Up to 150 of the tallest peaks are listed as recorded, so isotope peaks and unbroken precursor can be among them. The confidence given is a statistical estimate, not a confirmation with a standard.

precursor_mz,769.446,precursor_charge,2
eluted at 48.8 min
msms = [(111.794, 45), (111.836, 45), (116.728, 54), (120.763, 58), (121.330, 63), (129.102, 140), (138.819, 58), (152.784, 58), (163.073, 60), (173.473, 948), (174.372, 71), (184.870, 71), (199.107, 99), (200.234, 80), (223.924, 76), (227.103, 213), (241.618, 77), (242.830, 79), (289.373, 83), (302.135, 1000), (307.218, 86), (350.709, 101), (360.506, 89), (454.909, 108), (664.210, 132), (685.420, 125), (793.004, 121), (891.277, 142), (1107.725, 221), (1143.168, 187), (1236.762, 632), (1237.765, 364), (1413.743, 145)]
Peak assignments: 302.14: y3 +PEG; 685.42: b6; 1107.73: b10; 1236.76: b11 +E; 227.10: b2-NH3; 1237.77: b11 isotope
Leading candidate: KDTVIKPLLVEPEG
Confidence: 0.60
Could also be: nothing close
Precursor neutral mass: 1536.877 Da

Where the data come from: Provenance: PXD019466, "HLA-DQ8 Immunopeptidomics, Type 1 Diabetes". Taxonomy: Homo sapiens. Recorded for this sample: material: B lymphoblastoid cells (EBV-transformed), HLA-DQ8 immunopurified peptides; extract: anti-HLA-DQ immunoaffinity, acid elution. Was there a digestion step? No, the peptides were measured without protease treatment. The instrument was Orbitrap Fusion.